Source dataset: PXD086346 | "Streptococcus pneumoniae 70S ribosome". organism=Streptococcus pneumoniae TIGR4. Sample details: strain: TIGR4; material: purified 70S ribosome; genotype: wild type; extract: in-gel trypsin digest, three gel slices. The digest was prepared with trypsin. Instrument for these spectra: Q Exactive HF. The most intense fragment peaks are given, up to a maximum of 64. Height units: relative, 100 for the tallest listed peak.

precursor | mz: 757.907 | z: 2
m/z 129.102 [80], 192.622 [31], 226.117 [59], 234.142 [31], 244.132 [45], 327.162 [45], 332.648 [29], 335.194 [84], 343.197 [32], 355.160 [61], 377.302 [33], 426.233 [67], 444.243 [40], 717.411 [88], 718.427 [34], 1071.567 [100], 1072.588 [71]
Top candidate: KDVTPEQPTAITSK
How sure: 0.90
Mods: none
Chemical formula: C65H111N17O24
Monoisotopic mass: 1513.7988 Da
Intensity explained: 74%
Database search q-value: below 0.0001
Protein: Membrane protein insertase YidC 1 (yidC1, Q97NP5)
Observed mass: 1513.799 Da
Residues the ladder does not order: K1-D2, P5-Q7, P8-I11, S13-K14
Annotated peaks:
129.102: y1-H2O
226.117: b2-H2O
234.142: y2
244.132: b2
335.194: y3
343.197: b3
355.160: int(PEQ)
426.233: b4-H2O
444.243: b4
717.411: y7
1071.567: y10